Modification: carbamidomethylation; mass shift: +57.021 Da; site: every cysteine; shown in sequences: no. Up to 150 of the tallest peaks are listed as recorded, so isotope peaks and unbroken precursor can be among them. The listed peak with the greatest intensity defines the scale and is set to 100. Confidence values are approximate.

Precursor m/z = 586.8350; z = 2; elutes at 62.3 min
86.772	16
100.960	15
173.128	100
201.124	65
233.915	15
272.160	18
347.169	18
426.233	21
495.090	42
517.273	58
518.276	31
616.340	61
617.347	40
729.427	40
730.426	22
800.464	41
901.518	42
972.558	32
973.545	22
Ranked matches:
* SLATALVGIRDG [very strong, 99%]
Chemical formula: C50H89N15O17; Mass error: -0.5 ppm; Bonds covered: 7 of 11; Protein: Exoenzyme T (exoT, Q9I788); Location: 150-161; Precursor neutral mass: 1171.655 Da; Termini: one end was not made by the enzyme; Order not shown by the fragments: S1-L2, G8-I9, R10-G12
Peaks accounted for: y3 (347.17); y5 (517.27); y6 (616.34); y7 (729.43); y8 (800.46); y9 (901.52); y10 (972.56); b2 (201.12); b3 (272.16); b5-H2O (426.23); a2 (173.13); y5 13C (518.28); y6 13C (617.35); y7 13C (730.43)

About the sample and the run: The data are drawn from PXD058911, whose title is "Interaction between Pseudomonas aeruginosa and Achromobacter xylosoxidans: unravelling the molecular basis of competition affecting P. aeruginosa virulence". Species listed for the study: Pseudomonas aeruginosa and Achromobacter xylosoxidans. Proteins were run briefly into SDS-PAGE, excised as a single band, trypsin-digested, and the peptides analysed label-free by LC-MS/MS on a Q Exactive HF. Proteins were proteolysed with trypsin. The measurements were made on Q Exactive HF.